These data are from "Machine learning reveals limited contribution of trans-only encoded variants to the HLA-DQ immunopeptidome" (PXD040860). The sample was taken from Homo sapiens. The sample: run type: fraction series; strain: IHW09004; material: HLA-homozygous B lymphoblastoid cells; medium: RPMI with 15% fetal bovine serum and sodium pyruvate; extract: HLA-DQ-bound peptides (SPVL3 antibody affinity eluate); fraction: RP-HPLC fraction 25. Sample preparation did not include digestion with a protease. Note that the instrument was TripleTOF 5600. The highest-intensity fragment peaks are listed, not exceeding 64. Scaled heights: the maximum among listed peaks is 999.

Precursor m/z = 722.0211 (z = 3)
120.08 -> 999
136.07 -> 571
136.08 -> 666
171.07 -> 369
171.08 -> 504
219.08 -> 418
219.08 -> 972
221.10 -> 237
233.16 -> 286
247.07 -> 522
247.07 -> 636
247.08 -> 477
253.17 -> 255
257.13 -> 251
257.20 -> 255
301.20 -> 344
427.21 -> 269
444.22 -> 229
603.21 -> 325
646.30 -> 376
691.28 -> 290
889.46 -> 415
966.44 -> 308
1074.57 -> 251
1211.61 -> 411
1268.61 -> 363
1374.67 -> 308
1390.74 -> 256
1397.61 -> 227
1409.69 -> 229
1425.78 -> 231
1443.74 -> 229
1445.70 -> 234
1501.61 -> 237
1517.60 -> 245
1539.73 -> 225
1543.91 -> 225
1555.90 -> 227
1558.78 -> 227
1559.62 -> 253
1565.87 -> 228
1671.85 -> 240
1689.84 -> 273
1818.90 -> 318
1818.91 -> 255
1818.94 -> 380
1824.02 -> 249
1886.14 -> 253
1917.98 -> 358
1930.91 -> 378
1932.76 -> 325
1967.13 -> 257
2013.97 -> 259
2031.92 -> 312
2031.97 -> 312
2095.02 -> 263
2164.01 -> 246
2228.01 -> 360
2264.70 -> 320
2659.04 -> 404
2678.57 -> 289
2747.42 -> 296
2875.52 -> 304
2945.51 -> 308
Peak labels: [(233.16, "y2 +TL"), (1558.78, "y12"), (1671.85, "y13 +L"), (1818.91, "y14 +F"), (1917.98, "y15 +V"), (247.07, "b2 +DM"), (1443.74, "b11"), (966.44, "b15^2"), (427.21, "y4-H2O"), (1425.78, "y11-H2O"), (2031.97, "y16-NH3"), (219.08, "a2"), (136.07, "imm. Y")]
Putative IDs:
* DMVFLDHWKDRYLPDTL (0.90)
Explained intensity: 20%
Source protein: Catechol O-methyltransferase (COMT, P21964)
Position in protein: 186-202
Measured neutral mass: 2163.041 Da
Stretches of unproven order: D1-M2, D6-R11, Y12-D15, T16-L17